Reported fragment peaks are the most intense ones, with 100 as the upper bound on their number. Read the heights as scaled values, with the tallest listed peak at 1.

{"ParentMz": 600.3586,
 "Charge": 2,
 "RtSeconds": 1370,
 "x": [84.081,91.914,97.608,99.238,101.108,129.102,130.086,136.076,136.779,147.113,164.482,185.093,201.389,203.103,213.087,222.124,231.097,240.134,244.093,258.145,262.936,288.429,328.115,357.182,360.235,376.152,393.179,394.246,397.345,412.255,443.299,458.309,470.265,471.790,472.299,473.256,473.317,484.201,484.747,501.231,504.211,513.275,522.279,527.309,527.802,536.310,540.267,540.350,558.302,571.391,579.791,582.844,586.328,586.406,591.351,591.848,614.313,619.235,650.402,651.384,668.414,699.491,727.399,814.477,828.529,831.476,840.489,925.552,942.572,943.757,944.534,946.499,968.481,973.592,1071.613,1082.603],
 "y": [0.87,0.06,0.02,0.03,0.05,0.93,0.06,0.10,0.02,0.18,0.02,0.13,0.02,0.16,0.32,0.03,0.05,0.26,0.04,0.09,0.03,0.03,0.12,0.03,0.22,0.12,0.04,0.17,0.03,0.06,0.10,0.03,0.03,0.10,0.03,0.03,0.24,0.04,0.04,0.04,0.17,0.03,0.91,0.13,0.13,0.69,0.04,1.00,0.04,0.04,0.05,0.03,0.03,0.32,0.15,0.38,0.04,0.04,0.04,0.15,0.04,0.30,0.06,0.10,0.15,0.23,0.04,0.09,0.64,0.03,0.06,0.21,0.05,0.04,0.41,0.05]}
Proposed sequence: KENELLLGRK
Conf.: firm
Chemical formula: C52H94N16O16
Monoisotopic mass: 1198.7034 Da
Error: -0.6 ppm
Bonds covered: 8 of 9
Source protein: AT-rich interactive domain-containing protein 4A (ARID4A, P29374)
Taxon: Homo sapiens
Residues the ladder does not order: G8-R9
Peak annotations: 147.113 -> y(1) +K, 360.235 -> y(3) +GR, 473.317 -> y(4) +L, 586.406 -> y(5) +L, 699.491 -> y(6) +L, 828.529 -> y(7) +E, 942.572 -> y(8) +N, 471.790 -> y(8)++, 1071.613 -> y(9) +E, 536.310 -> y(9)++, 258.145 -> b(2) +KE, 501.231 -> b(4) +NE, 614.313 -> b(5) +L, 727.399 -> b(6) +L, 840.489 -> b(7) +L, 527.309 -> b(9)++ +GR, 129.102 -> y(1)-H2O, 130.086 -> y(1)-NH3, 925.552 -> y(8)-NH3, 527.802 -> y(9)-NH3++, 240.134 -> b(2)-H2O, 484.201 -> b(4)-NH3, 101.108 -> a(1), 591.351 -> precursor-H2O++, 591.848 -> precursor-NH3++, 244.093 -> int EN, 84.081 -> Imm-K-NH3

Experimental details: The biological material was derived from Homo sapiens. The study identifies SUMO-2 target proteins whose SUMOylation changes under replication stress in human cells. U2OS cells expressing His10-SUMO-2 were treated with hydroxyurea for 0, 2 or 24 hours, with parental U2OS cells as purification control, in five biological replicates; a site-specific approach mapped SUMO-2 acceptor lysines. Experimental condition: strain: U2OS; treatment: hydroxyurea; time: 24 h; extract: His10-SUMO-2 conjugate purification (denaturing). Digest: trypsin. The experiment used HCD for fragmentation.